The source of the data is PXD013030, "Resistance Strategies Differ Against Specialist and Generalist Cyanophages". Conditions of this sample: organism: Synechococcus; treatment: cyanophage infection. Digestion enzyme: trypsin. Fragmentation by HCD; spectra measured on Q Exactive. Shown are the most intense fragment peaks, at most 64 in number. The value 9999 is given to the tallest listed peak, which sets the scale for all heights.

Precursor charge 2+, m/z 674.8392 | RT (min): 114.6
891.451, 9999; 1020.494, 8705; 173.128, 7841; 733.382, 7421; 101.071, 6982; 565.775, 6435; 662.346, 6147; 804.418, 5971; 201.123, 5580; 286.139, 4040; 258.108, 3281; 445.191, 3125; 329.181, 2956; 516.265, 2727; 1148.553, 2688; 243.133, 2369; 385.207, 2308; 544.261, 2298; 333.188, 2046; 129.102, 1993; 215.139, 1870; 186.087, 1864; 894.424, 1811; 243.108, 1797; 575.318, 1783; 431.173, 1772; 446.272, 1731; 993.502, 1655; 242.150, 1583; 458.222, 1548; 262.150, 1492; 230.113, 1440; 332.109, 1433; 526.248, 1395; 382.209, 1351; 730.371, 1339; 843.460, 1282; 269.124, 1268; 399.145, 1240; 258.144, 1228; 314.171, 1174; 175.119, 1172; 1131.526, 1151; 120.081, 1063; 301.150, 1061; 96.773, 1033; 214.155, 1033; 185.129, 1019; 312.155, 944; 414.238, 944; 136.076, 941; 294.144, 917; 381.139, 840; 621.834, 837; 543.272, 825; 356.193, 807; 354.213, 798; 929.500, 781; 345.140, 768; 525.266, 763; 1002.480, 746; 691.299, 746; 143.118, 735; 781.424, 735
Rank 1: SLQESAASELASR
How sure: high
Not ruled out: -
Formula: C54H93N17O23; Explained intensity: 66%; Cleavages seen: 11 of 12; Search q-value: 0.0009; Order not fixed by the main ion series: S1-L2
Peak assignments:
* 101.071 = imm Q
* 173.128 = a2
* 175.119 = y1
* 185.129 = LA internal
* 201.123 = b2
* 214.155 = LQ-28 internal
* 215.139 = EL-28 internal
* 230.113 = SAA internal
* 242.150 = LQ internal
* 243.133 = EL internal
* 258.108 = QE internal
* 262.150 = y2
* 312.155 = b3-17
* 314.171 = ELA internal
* 329.181 = b3
* 333.188 = y3
* 345.140 = QES internal
* 446.272 = y4
* 458.222 = b4
* 565.775 = y11-18^2+
* 575.318 = y5
* 662.346 = y6
* 733.382 = y7
* 804.418 = y8
* 891.451 = y9
* 1002.480 = y10-18
* 1020.494 = y10
* 1131.526 = y11-17
* 1148.553 = y11